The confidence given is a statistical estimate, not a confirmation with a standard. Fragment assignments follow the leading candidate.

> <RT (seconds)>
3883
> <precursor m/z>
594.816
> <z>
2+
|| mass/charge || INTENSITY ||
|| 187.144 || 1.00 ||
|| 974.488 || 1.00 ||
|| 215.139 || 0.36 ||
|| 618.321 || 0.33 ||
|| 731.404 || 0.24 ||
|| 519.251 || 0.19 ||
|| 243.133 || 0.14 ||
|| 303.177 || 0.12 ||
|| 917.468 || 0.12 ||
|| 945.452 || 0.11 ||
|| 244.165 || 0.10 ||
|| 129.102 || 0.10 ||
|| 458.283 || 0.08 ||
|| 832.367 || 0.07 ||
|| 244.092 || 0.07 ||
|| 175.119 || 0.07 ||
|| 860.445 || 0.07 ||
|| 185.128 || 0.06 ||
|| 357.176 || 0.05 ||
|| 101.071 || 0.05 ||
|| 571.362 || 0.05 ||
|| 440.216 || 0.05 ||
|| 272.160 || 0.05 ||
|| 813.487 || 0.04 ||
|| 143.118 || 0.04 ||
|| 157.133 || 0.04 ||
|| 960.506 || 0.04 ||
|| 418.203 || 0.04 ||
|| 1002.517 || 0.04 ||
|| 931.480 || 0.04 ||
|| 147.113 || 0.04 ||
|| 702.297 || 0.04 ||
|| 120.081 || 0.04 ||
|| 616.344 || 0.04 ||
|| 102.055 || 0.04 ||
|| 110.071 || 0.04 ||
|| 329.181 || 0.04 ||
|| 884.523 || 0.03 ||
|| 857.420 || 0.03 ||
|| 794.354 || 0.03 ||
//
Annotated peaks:
175.12  y1
303.18  y3
418.20  y4
519.25  y5
618.32  y6
731.40  y7
860.45  y8
917.47  y9
974.49  y10
215.14  b2
272.16  b3
329.18  b4
440.22  b5-18
187.14  a2
244.17  a3
243.13  int. EI
244.09  int. GGE
357.18  int. LGGE
102.06  E immonium
Proposed sequence: TLGGEIVTDAGR
Estimated probability: 99%
Modified residues: none | Monoisotopic mass: 1187.6146 Da | Matched intensity: 79% | Cleavages seen: 9 of 11 | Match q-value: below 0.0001

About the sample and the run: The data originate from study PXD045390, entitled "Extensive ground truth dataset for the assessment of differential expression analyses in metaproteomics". Protease for the digest: trypsin. Instrument and fragmentation method: Orbitrap Exploris 480, HCD.